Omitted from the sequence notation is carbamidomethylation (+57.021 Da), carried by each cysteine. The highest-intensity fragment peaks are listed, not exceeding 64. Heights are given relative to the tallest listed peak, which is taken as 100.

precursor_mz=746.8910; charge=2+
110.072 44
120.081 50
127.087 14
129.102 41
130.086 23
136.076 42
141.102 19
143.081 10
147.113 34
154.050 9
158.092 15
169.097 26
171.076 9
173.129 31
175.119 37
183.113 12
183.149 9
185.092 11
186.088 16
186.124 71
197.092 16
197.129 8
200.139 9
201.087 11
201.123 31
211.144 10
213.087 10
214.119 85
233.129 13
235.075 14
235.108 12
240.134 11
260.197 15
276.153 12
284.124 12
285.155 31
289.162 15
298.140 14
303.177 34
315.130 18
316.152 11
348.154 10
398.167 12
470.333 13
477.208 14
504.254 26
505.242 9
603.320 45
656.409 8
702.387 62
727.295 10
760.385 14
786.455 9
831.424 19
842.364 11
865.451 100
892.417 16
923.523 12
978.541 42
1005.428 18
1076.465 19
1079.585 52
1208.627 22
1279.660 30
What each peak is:
* 136.076 = imm(Y)
* 158.092 = y1-NH3
* 175.119 = y1
* 186.088 = int(NA)
* 186.124 = a2
* 197.092 = b2-NH3
* 201.087 = int(AE)
* 214.119 = b2
* 285.155 = b3
* 303.177 = y3
* 315.130 = int(NAE)
* 504.254 = y5
* 603.320 = y6
* 702.387 = y7
* 865.451 = y8
* 978.541 = y9
* 1079.585 = y10
* 1208.627 = y11
* 1279.660 = y12
ID: VNAETLYVVSNAGR (0.99)
Molecular formula: C64H105N19O22 | Residues whose order the peaks leave open: V1-N2, S10-N11, A12-G13

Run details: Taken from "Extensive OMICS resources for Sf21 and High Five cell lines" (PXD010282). Species in the dataset: Spodoptera frugiperda and Trichoplusia ni. The sample: strain: Sf21; material: cells; extract: tryptic peptides, high pH reversed-phase prefractionated; method: MaxQuant Andromeda peak list, HCD FTMS. Enzyme: trypsin. Fragment m/z values are singly charged equivalents where a charge could be assigned, and as recorded otherwise.